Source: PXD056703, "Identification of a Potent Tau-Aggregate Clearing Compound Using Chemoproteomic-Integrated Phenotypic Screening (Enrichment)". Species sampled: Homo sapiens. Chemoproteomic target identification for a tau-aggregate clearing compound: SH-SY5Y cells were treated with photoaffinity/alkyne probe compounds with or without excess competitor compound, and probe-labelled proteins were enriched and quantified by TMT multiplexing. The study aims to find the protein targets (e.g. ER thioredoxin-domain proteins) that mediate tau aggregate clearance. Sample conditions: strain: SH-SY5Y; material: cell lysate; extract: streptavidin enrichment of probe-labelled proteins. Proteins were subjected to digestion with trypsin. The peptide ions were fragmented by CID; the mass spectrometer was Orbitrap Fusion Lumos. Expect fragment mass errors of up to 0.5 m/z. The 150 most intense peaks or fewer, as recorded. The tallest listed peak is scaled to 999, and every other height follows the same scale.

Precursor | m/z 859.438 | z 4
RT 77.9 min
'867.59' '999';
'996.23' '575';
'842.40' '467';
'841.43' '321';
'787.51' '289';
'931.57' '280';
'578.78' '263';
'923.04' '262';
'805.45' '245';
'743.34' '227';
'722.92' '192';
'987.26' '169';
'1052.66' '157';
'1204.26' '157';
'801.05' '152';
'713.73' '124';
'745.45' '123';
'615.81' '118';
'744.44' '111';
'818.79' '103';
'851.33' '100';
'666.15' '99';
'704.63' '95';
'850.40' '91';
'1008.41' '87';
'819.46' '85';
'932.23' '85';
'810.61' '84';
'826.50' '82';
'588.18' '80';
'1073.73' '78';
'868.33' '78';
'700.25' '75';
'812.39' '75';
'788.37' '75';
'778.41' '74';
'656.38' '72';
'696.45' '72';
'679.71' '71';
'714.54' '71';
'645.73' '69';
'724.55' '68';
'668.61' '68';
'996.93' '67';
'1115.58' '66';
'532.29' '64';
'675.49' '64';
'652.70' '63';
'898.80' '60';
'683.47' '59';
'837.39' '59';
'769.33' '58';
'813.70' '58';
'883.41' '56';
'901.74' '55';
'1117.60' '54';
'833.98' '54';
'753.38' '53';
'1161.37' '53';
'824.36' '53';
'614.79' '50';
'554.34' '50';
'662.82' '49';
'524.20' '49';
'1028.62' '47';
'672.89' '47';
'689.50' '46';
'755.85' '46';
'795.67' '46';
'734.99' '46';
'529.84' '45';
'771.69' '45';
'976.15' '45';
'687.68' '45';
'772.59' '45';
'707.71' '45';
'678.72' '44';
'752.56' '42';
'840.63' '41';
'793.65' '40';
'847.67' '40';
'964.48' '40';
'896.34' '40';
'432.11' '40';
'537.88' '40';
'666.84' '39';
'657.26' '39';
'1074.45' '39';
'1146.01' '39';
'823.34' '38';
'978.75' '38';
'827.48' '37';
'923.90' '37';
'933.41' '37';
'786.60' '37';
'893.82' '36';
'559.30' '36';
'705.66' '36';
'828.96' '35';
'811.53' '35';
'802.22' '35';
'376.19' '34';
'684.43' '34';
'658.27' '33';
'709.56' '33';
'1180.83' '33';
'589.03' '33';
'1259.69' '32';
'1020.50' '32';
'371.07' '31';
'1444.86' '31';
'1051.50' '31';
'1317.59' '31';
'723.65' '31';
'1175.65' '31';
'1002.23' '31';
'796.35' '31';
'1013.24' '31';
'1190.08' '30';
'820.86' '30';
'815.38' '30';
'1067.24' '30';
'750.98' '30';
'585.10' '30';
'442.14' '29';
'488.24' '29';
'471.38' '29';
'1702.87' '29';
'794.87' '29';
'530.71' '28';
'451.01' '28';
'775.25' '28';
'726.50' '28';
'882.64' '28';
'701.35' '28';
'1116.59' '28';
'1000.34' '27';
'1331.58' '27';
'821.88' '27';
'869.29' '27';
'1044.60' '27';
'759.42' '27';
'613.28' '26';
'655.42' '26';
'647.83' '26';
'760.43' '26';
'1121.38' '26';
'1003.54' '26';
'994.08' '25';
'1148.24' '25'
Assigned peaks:
801.05 y(5)
987.26 y(7)
1074.45 y(8)
745.45 y(12)^2+
818.79 y(13)^2+
867.59 y(14)^2+
578.78 y(14)^3+
931.57 y(15)^2+
996.23 y(16)^2+
1052.66 y(17)^2+
1204.26 y(20)^2+
666.15 b(10)^2+
722.92 b(11)^2+
787.51 b(12)^2+
851.33 b(13)^2+
713.73 b(11)-H2O^2+
842.40 b(13)-H2O^2+
802.22 y(5) 13C
Proposed peptides:
* SEPVK[TMT6plex]EESSELEQPFAQDTSSVGPDRK[TMT6plex] 99%
Molecular formula: C141[13C]8H238N36[15N]2O54
Bonds covered: 10 of 26
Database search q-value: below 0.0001
Stretches of unproven order: S1-E7, S8-E10, A16-T19, S21-V22, G23-K27